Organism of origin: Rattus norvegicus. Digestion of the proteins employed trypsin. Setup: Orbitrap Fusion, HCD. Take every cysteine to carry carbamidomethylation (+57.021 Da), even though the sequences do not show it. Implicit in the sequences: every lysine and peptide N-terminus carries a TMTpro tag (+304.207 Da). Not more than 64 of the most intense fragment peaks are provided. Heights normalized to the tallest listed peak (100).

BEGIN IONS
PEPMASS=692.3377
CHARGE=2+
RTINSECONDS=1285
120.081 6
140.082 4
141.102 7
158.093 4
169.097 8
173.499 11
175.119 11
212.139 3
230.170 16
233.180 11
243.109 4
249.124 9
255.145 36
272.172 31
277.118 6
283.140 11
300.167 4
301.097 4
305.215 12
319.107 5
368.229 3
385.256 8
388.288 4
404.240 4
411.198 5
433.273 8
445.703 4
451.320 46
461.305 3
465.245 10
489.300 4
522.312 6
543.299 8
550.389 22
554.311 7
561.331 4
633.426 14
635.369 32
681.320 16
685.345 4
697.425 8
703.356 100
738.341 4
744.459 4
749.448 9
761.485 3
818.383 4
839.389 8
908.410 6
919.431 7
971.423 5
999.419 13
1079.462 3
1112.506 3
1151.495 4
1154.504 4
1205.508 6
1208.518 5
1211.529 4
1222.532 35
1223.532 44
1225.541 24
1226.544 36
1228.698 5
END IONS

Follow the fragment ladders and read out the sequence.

Since the precursor at m/z 692.3377 has charge 2+, its neutral mass is 1382.661 Da.

y series, C-terminal end first, starting from the mass of water plus a proton (19.018):
y1 175.119: +156.101 = R
y2 272.172: +97.053 = P
y3 385.256: +113.084 = L/I
y 703.356: +318.100 = a stretch of undetermined residues
y 818.383: +115.027 = D
y 919.431: +101.048 = T
From the final y ion to the whole peptide (MH+): 464.24 = C(+57.02) with the terminal +304.21

b ladder, starting at 1.007 for a proton, read from the N-terminus:
b1 465.245: +464.238 = C(+57.02) with the terminal +304.21
b3 681.320: +216.075 = tentatively D + T, or E + S, order unknown
b4 738.341: +57.021 = G
b5 839.389: +101.048 = T
b6 999.419: +160.030 = C(+57.02)
b7 1112.506: +113.087 = L/I
Step from the final b ion to the whole peptide (MH+ - H2O): 253.15 = tentatively P + R, order unknown

With a calculated mass of 1382.661 Da, CTDGTCIPR is the matched peptide. Caveat: nothing in these steps tells L from I.

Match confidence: 99%
Fragment matches:
y1-NH3+	158.093
y1+	175.119
y2-NH3+	255.145
y2+	272.172
int(GTC-H2O)	301.097
intact tag	305.215
int(GTC)	319.107
y3-NH3+	368.229
y3+	385.256
b1+	465.245
b3+	681.320
y6-H2O+	685.345
y6+	703.356
b4+	738.341
y7+	818.383
b5+	839.389
y8+	919.431
a6+	971.423
b6+	999.419
b7+	1112.506